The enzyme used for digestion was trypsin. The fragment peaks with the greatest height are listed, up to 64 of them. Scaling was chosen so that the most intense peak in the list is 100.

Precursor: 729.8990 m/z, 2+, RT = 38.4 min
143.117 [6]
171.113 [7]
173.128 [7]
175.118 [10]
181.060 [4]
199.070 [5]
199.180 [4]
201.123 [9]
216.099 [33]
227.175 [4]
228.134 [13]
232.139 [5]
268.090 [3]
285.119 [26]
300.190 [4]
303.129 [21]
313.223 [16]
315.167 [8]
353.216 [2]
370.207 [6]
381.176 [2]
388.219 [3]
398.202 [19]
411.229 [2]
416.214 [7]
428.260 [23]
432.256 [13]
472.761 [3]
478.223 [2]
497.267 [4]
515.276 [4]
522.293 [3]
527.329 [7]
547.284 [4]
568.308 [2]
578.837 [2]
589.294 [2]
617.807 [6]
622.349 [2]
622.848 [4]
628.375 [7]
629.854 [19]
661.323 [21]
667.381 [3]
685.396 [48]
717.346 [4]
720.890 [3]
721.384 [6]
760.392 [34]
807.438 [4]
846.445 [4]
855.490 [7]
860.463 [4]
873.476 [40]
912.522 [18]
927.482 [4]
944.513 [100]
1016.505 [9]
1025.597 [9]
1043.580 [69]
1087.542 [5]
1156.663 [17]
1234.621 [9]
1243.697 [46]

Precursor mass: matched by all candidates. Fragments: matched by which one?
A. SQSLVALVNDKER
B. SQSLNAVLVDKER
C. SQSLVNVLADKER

Candidate A, SQSLVALVNDKER.

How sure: 0.99
Fragment annotation: y8 = 944.51 | y9 = 1043.58 | y11 = 1243.70 | y7 = 873.48 | y6 = 760.39 | b2 = 216.10 | b3-18 = 285.12 | y5 = 661.32 | b3 = 303.13 | b4-18 = 398.20 | b9 = 912.52 | y10 = 1156.66 | y3 = 432.26 | y1 = 175.12 | int(SL) = 201.12 | b4 = 416.21 | int(VA) = 171.11 | int(SL-28) = 173.13 | int(VA-28) = 143.12 | parent-17^2+ = 721.38 | b2-17 = 199.07 | y8-17 = 927.48 | b5 = 515.28 | b5-18 = 497.27 | int(SLV) = 300.19 | y4 = 547.28 | y9^2+ = 522.29 | parent-18^2+ = 720.89 | a4 = 388.22 | y8^2+ = 472.76 | y10^2+ = 578.84 | b6-18 = 568.31 | y11^2+ = 622.35